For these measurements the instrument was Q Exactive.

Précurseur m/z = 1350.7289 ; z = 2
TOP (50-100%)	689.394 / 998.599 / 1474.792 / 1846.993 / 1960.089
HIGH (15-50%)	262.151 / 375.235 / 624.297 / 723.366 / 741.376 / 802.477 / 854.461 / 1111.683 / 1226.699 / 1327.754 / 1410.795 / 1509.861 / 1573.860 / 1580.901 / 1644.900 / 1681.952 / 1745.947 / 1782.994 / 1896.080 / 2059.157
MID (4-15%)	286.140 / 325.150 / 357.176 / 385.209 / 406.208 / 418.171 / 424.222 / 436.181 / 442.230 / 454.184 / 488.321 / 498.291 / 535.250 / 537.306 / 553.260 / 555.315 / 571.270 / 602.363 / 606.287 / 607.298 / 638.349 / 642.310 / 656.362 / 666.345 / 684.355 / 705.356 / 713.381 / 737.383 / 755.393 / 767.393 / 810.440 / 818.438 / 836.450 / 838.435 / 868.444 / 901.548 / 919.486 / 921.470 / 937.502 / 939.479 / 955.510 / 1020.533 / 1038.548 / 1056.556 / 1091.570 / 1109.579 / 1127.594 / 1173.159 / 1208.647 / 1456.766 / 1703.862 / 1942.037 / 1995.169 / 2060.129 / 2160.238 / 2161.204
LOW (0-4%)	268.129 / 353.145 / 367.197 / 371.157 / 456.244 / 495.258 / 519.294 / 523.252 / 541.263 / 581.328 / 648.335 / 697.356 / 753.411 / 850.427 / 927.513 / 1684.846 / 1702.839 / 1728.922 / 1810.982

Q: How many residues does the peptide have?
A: Its length is 26 residues.

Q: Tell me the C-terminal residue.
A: Residue: arginine (R).

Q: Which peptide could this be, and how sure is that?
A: AVEGPSTVLTTAVM(+15.99)TDLPVISNILSR
Conf.: almost certain

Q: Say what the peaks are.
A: y2 = 262.151; y3 = 375.235; y4 = 488.321; y5 = 602.363; y6 = 689.394; y7 = 802.477; y8 = 901.548; y9 = 998.599; y10 = 1111.683; y12 = 1327.754; y14 = 1573.860; y15 = 1644.900; y16 = 1745.947; y17 = 1846.993; y18 = 1960.089; y19 = 2059.157; b4 = 357.176; b6 = 541.263; b7 = 642.310; b8 = 741.376; b9 = 854.461; b10 = 955.510; b11 = 1056.556; b12 = 1127.594; y13-64 = 1410.795; y14-64 = 1509.861; y15-64 = 1580.901; y16-64 = 1681.952; y16-17 = 1728.922; y17-64 = 1782.994; y18-64 = 1896.080; y19-64 = 1995.169; b6-18 = 523.252; b7-18 = 624.297; b8-18 = 723.366; b9-18 = 836.450; b10-18 = 937.502; b11-18 = 1038.548; b12-18 = 1109.579; b13-18 = 1208.647; b17-18 = 1684.846; a8 = 713.381; a10 = 927.513; internal-VEG-18 = 268.129; internal-VEG = 286.140; internal-EGPS = 371.157; internal-PSTV = 385.209; internal-PSTVL = 498.291; y19 isotope = 2060.129

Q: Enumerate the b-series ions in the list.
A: b4, b6, b7, b8, b9, b10, b11 and b12.